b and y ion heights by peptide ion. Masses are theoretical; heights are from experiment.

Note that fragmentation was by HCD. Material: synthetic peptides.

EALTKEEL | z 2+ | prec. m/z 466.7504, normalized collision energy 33
#1 132.102 [669] <y1>
#2 201.087 [300] <b2>
#3 261.145 [10] <y2>
#4 314.171 [20] <b3>
#5 366.711 [70] <y6²⁺>
#6 390.187 [90] <y3>
#7 518.282 [609] <y4>
#8 543.314 [20] <b5>
#9 619.330 [999] <y5>
#10 672.356 [60] <b6>
#11 732.414 [240] <y6>
#12 801.399 [30] <b7>
#13 803.451 [30] <y7>

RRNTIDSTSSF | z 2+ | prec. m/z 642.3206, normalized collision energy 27
#1 166.086 [40] <y1>
#2 253.118 [50] <y2>
#3 313.210 [10] <b2>
#4 321.196 [20] <b5²⁺>
#5 340.150 [20] <y3>
#6 378.709 [999] <b6²⁺>
#7 422.225 [20] <b7²⁺>
#8 427.252 [10] <b3>
#9 472.749 [30] <b8²⁺>
#10 516.265 [50] <b9²⁺>
#11 528.230 [30] <y5>
#12 559.781 [100] <b10²⁺>
#13 756.411 [60] <b6>

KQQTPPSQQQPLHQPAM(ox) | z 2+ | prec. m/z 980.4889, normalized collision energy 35
#1 166.053 [260] <y1>
#2 237.090 [370] <y2>
#3 257.161 [170] <b2>
#4 334.143 [999] <y3>
#5 385.219 [220] <b3>
#6 462.202 [170] <y4>
#7 486.267 [500] <b4>
#8 576.294 [30] <b10²⁺>
#9 583.320 [40] <b5>
#10 599.261 [160] <y5>
#11 624.820 [20] <b11²⁺>
#12 680.373 [10] <b6>
#13 681.362 [20] <b12²⁺>
#14 712.345 [10] <y6>
#15 737.859 [190] <y13²⁺>
#16 749.892 [200] <b13²⁺>
#17 788.383 [20] <y14²⁺>
#18 809.397 [230] <y7>
#19 813.921 [240] <b14²⁺>
#20 862.447 [20] <b15²⁺>
#21 895.463 [60] <b8>
#22 897.966 [40] <b16²⁺>
#23 1023.522 [50] <b9>
#24 1151.580 [140] <b10>
#25 1248.633 [10] <b11>
#26 1280.605 [30] <y11>
#27 1361.717 [50] <b12>
#28 1377.658 [20] <y12>
#29 1474.711 [80] <y13>
#30 1498.776 [30] <b13>

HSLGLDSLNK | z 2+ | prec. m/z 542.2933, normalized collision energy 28
#1 147.113 [290] <y1>
#2 225.098 [999] <b2>
#3 261.156 [420] <y2>
#4 338.182 [140] <b3>
#5 355.677 [30] <b7²⁺>
#6 374.240 [60] <y3>
#7 395.204 [40] <b4>
#8 461.272 [420] <y4>
#9 508.288 [110] <b5>
#10 576.299 [100] <y5>
#11 623.315 [340] <b6>
#12 689.383 [30] <y6>
#13 710.347 [230] <b7>
#14 746.404 [410] <y7>
#15 823.431 [210] <b8>
#16 859.488 [729] <y8>
#17 937.474 [190] <b9>
#18 946.520 [809] <y9>

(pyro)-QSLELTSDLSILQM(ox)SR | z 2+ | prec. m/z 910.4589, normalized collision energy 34
#1 175.119 [140] <y1>
#2 262.151 [160] <y2>
#3 312.155 [390] <b3>
#4 409.186 [190] <y3>
#5 441.198 [999] <b4>
#6 537.245 [340] <y4>
#7 554.282 [280] <b5>
#8 650.329 [539] <y5>
#9 655.330 [470] <b6>
#10 763.413 [200] <y6>
#11 850.445 [390] <y7>
#12 857.389 [40] <b8>
#13 963.529 [210] <y8>
#14 1078.556 [180] <y9>
#15 1165.588 [410] <y10>
#16 1266.636 [410] <y11>
#17 1379.720 [60] <y12>

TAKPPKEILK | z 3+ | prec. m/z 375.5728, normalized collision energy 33
#1 147.113 [599] <y1>
#2 173.092 [150] <b2>
#3 251.665 [10] <y4²⁺>
#4 260.197 [340] <y2>
#5 301.187 [30] <b3>
#6 312.197 [10] <b6²⁺>
#7 315.713 [20] <y5²⁺>
#8 364.239 [200] <y6²⁺>
#9 373.281 [150] <y3>
#10 376.719 [40] <b7²⁺>
#11 398.240 [90] <b4>
#12 412.766 [999] <y7²⁺>
#13 476.813 [100] <y8²⁺>
#14 502.324 [250] <y4>
#15 623.388 [30] <b6>
#16 630.419 [140] <y5>
#17 727.471 [679] <y6>
#18 752.430 [50] <b7>
#19 824.524 [849] <y7>
#20 865.514 [20] <b8>

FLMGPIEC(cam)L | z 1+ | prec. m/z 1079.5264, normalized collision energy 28
#1 261.160 [200] <b2>
#2 292.133 [280] <y2>
#3 421.175 [350] <y3>
#4 449.222 [120] <b4>
#5 546.274 [170] <b5>
#6 631.312 [909] <y5>
#7 659.359 [290] <b6>
#8 688.333 [999] <y6>
#9 788.401 [320] <b7>
#10 819.374 [619] <y7>
#11 948.432 [120] <b8>